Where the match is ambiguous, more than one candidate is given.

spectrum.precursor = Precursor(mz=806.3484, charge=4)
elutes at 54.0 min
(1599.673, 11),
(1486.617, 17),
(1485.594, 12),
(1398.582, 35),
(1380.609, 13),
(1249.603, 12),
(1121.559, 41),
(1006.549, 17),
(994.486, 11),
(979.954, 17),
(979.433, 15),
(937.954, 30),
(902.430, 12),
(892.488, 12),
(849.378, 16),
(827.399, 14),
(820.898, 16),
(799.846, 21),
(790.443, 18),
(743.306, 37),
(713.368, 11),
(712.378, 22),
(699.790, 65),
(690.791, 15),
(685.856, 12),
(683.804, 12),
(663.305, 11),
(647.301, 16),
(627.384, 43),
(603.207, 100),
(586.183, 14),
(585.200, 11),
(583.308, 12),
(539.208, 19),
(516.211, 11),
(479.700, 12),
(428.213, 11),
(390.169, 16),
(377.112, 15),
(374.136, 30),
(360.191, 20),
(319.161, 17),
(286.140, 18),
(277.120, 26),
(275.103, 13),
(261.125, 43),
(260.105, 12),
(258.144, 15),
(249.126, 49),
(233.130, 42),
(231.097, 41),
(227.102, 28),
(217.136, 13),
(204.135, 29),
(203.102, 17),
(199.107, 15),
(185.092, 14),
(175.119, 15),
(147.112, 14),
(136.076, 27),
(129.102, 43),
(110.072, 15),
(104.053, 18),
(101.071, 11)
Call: M(diox)LESGLPEM(ox)NDPYVLSPEDDDDHQKDGK
Confidence in the match: 0.35
Observed mass: 3221.364 Da
Fragment ions: internal-PEM(ox)ND (603.207), y12++ (699.790), a2 (249.126), y1-H2O (129.102), y13++ (743.306), y12 (1398.582), internal-PEM(ox) (374.136), y2 (204.135), imm(Y) (136.076), b2 (277.120), y6 (712.378), y14++ (799.846), internal-PYV (360.191), imm(M) (104.053), y3 (319.161), y15++ (849.378), imm(H) (110.072), internal-M(ox)ND (377.112), y17++ (979.433), y12-H2O++ (690.791), internal-SGL (258.144), y1 (147.112), y7 (827.399), y13 (1485.594), imm(Q) (101.071), b6 (663.305)

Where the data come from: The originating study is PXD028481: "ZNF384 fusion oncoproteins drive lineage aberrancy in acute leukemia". The origin of the sample is Homo sapiens. The enzyme used for digestion was trypsin. MS2 spectra: HCD, acquired on Q Exactive.